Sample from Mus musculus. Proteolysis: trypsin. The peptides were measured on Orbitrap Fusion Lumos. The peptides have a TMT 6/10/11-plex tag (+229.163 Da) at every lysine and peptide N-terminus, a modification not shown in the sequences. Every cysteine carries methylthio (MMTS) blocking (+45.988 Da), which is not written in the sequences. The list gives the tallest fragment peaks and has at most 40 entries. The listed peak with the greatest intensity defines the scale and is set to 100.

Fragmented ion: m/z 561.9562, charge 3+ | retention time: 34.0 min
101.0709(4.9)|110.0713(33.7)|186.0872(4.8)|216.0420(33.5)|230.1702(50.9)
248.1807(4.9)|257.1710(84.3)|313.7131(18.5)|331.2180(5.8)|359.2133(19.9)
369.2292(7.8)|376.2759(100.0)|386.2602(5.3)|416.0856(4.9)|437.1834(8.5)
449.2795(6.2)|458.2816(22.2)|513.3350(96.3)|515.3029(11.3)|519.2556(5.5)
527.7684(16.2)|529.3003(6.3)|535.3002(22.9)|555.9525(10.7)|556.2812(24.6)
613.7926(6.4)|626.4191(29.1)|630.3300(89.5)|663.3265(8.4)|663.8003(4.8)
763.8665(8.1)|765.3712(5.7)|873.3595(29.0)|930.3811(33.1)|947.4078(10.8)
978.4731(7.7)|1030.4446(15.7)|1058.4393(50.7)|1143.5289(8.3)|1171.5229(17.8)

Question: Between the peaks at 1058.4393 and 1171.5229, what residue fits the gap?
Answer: Here the gap is 113.0836, a match for leucine or isoleucine (L/I) with its residue mass of 113.0841.

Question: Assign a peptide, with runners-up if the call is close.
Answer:
1) EVGDY[Phospho]GQLHK 99%

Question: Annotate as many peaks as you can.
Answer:
101.0709 imm. Q
110.0713 imm. H
186.0872 int(GQ)
216.0420 imm. Y(ph)
230.1702 tag ion
257.1710 y2 2+
313.7131 y3 2+
331.2180 a1
359.2133 b1
369.2292 y4-NH3 2+
376.2759 y1
416.0856 int(GDY[Phospho])
458.2816 b2
513.3350 y2
515.3029 b3
519.2556 y6-NH3 2+
527.7684 y6 2+
529.3003 prec-H3PO4 3+
555.9525 prec-H2O 3+
556.2812 prec-NH3 3+
613.7926 y8 2+
626.4191 y3
630.3300 b4
663.3265 y9 2+
873.3595 b5
930.3811 b6
1030.4446 a7
1058.4393 b7
1143.5289 a8
1171.5229 b8

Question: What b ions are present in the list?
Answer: b1, b2, b3, b4, b5, b6, b7 and b8.

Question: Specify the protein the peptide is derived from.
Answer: Tyrosine-protein kinase JAK2 (Jak2, Q62120), residues 566 to 575.